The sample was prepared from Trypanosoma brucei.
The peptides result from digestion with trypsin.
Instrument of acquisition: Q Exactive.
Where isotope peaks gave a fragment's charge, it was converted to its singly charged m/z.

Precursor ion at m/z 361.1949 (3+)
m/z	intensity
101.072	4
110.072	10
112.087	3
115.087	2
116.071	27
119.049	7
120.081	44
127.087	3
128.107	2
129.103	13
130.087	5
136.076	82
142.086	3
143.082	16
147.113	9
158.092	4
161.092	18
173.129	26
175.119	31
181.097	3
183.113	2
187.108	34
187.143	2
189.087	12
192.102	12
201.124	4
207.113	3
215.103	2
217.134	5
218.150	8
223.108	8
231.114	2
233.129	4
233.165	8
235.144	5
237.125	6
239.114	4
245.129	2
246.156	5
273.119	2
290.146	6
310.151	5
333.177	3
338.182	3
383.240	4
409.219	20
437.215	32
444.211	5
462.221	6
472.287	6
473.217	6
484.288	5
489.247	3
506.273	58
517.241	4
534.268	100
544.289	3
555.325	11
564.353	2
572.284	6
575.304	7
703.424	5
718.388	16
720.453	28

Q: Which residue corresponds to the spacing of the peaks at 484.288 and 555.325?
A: Gap 71.037: alanine (A), residue mass 71.037.

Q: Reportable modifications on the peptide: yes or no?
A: No modifications to list.

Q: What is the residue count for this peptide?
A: Length: 9 residues.

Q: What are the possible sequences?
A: YTVYATHVK - 98%

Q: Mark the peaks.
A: imm(H) at 110.07, y1-H2O at 129.10, y1-NH3 at 130.09, imm(Y) at 136.08, y1 at 147.11, a2 at 237.13, y3 at 383.24, y4 at 484.29, y5 at 555.33, y6 at 718.39

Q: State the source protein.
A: Aminopeptidase (Tb11.02.1070, Q386F5), residues 702 to 710.

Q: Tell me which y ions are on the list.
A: y1, y3, y4, y5 and y6.